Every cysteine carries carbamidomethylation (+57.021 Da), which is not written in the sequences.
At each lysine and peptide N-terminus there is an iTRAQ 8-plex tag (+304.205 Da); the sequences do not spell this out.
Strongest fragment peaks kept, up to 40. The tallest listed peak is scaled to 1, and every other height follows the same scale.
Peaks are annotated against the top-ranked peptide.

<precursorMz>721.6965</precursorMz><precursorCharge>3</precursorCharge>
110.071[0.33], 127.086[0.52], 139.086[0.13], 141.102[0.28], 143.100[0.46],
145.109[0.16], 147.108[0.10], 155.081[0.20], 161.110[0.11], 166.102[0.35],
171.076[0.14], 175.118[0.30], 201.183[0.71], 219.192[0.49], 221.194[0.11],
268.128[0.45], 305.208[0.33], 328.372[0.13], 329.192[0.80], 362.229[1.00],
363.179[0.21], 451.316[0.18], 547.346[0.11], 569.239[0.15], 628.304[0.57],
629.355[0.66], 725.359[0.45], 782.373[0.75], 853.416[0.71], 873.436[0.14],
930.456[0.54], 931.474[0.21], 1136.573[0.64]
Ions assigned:
y1 175.118
y3 329.192
y6 628.304
y7 725.359
y7²⁺ 363.179
y8 782.373
y9 853.416
y12 1136.573
b1 362.229
b4 629.355
b6 873.436
b7 930.456
GP-CO internal 127.086
GP internal 155.081
P[Oxidation]G internal 171.076
PP[Oxidation]G internal 268.128
PP[Oxidation]GPM[Oxidation]G internal 569.239
Leading candidate: GPP[Oxidation]GPM[Oxidation]GPP[Oxidation]GLAGPP[Oxidation]GEPGR, doubtful / GPP[Oxidation]GP[Oxidation]MGPP[Oxidation]GLAGPP[Oxidation]GEPGR, doubtful
The site of the modification is ambiguous.
Precursor neutral mass: 2162.068 Da

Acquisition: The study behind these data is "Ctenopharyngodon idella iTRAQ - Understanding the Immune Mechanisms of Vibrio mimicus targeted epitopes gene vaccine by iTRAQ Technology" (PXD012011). Biological source: Ctenopharyngodon idella. Digestion: trypsin. Acquired on Q Exactive.